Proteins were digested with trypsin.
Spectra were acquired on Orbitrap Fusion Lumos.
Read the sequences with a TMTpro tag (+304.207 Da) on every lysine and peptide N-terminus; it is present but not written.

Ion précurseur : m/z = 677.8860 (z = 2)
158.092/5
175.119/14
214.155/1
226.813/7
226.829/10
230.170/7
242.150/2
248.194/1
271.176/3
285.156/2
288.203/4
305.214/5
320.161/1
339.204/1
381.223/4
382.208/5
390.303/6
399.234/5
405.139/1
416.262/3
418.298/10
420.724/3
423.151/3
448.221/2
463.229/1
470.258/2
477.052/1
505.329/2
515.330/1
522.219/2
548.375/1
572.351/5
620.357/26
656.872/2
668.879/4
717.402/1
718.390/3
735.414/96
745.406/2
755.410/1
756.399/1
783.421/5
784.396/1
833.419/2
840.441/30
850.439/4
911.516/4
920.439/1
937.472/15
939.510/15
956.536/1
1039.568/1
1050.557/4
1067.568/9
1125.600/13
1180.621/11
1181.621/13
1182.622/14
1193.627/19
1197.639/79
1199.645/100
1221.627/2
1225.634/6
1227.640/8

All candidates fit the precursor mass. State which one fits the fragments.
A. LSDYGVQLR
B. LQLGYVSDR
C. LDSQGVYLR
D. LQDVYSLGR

A = LSDYGVQLR. In terms of matched b and y ions, the counts are 15 for A, 4 for B, 7 for C and 3 for D.

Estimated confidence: 0.99
Identified fragments: 175.119 -> y1, 288.203 -> y2, 416.262 -> y3, 515.330 -> y4, 572.351 -> y5, 735.414 -> y6, 850.439 -> y7, 937.472 -> y8, 418.298 -> b1, 505.329 -> b2, 620.357 -> b3, 783.421 -> b4, 840.441 -> b5, 939.510 -> b6, 1067.568 -> b7, 158.092 -> y1-NH3, 271.176 -> y2-NH3, 399.234 -> y3-NH3, 718.390 -> y6-NH3, 833.419 -> y7-NH3, 920.439 -> y8-NH3, 390.303 -> a1, 911.516 -> a6, 1039.568 -> a7, 668.879 -> precursor-H2O^2+, 214.155 -> internal QL-CO, 242.150 -> internal QL, 285.156 -> internal GVQ, 320.161 -> internal YGV, 423.151 -> internal SDYG, 448.221 -> internal YGVQ, 305.214 -> intact tag